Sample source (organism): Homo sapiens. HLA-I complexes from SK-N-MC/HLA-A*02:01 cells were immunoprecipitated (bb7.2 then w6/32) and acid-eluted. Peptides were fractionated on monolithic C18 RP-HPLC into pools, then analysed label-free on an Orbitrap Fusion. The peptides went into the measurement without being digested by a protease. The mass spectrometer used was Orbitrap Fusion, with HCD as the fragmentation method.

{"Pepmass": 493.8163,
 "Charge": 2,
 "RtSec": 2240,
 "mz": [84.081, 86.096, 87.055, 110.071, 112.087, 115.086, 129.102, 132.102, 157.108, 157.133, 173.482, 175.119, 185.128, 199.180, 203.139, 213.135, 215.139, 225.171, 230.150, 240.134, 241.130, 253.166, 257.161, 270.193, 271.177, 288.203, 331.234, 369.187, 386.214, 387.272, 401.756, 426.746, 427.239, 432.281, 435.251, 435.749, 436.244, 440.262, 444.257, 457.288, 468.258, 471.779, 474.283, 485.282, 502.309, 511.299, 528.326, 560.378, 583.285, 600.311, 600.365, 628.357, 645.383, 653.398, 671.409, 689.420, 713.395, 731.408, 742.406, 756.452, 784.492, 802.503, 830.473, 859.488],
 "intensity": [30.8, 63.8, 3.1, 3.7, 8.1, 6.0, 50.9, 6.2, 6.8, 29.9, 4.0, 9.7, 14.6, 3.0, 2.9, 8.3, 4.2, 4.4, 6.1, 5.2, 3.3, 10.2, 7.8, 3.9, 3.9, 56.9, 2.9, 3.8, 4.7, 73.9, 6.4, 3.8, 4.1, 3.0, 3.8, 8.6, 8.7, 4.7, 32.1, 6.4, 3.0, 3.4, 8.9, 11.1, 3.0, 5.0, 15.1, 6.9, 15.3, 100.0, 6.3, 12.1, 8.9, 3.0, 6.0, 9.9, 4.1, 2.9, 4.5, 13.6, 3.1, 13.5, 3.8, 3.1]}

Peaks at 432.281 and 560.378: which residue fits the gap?
The two peaks differ by 128.097; this matches lysine (K), residue mass 128.095.

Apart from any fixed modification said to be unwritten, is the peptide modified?
The answer is no.

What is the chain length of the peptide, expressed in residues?
Length: 9 residues.

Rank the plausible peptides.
{"ALLEKTKAL": 0.99}

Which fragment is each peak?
{"immonium K-NH3": 84.081, "immonium L/I": 86.096, "y1": 132.102, "a2": 157.133, "b2": 185.128, "y2": 203.139, "y3": 331.234, "y7(2+)": 401.756, "y4": 432.281, "y5": 560.378, "y6-H2O": 671.409, "y6": 689.420, "b7": 784.492, "y7": 802.503}

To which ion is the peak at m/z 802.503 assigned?
m/z: 802.503 | Ion: y7 | Description: the last 7 residues (LEKTKAL), charge 1+

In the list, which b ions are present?
b2 and b7.

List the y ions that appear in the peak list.
y1, y2, y3, y4, y5, y6 and y7.